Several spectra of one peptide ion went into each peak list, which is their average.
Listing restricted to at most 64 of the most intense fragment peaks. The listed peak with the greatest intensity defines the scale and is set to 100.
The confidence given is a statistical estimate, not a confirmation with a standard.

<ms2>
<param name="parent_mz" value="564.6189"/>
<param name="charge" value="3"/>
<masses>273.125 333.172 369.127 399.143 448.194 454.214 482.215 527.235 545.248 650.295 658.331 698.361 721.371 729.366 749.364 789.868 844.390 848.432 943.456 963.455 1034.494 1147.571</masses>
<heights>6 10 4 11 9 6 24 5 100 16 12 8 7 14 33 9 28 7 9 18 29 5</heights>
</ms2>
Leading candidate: LC(cam)AHPAVVDAIPDADK
Confidence: very strong
Not ruled out: nothing close
Mods: carbamidomethylation on C2
Monoisotopic mass: 1690.8349 Da
Matched intensity: 98%
Explained peaks:
* 273.125 = y5++
* 333.172 = y3
* 369.127 = C(cam)AH internal
* 399.143 = PDAD internal
* 448.194 = y4
* 454.214 = a4
* 482.215 = b4
* 527.235 = y5-H2O
* 545.248 = y5
* 650.295 = b6
* 658.331 = y6
* 721.371 = a7
* 729.366 = y7
* 749.364 = b7
* 789.868 = y15++
* 844.390 = y8
* 848.432 = b8
* 943.456 = y9
* 963.455 = b9
* 1034.494 = b10
* 1147.571 = b11

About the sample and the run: Sample source (organism): Zea mays. Fragmentation: CID.